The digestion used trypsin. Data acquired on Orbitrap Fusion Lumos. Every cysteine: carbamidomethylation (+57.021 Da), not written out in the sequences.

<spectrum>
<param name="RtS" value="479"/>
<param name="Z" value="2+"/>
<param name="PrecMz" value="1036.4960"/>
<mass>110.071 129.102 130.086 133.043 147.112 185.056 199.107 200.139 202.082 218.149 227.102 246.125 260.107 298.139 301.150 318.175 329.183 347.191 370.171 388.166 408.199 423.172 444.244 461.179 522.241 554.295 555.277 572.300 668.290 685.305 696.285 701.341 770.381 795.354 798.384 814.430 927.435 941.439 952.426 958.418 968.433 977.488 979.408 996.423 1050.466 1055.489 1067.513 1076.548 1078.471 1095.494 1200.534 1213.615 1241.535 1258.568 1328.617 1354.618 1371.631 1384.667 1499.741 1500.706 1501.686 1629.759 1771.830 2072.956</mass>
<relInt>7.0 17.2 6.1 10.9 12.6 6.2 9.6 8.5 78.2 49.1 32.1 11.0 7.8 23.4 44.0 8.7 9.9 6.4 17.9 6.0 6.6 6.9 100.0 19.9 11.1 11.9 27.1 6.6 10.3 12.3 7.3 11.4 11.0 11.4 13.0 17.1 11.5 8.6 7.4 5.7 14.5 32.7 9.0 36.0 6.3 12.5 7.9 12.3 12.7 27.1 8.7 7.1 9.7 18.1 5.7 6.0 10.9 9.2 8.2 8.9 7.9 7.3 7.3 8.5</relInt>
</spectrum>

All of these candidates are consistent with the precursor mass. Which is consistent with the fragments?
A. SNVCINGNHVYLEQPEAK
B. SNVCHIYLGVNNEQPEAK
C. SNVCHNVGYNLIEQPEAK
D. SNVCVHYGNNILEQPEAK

A

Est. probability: 0.99
Labelled peaks: 444.244 y4 | 202.082 b2 | 218.149 y2 | 301.150 b3 | 996.423 b9 | 977.488 y8 | 227.102 int PE | 1095.494 b10 | 555.277 y5-NH3 | 298.139 int PEA | 461.179 b4 | 1258.568 b11 | 129.102 y1-H2O | 814.430 y7 | 968.433 a9 | 1078.471 b10-NH3 | 147.112 y1 | 1076.548 y9 | 554.295 y5-H2O | 927.435 y16-NH3^2 | 701.341 y6 | 133.043 immonium C(cam) | 1371.631 b12 | 329.183 y3-H2O | 1241.535 b11-NH3 | 199.107 int PE-CO | 1384.667 y12 | 979.408 b9-NH3 | 1500.706 b13 | 200.139 y2-H2O | 260.107 int VC | 1771.830 y15 | 1213.615 y10 | 110.071 immonium H | 423.172 int NGNH | 572.300 y5 | 408.199 int GNHV | 347.191 y3 | 185.056 b2-NH3 | 130.086 y1-NH3 | 388.166 int CIN | 1354.618 b12-NH3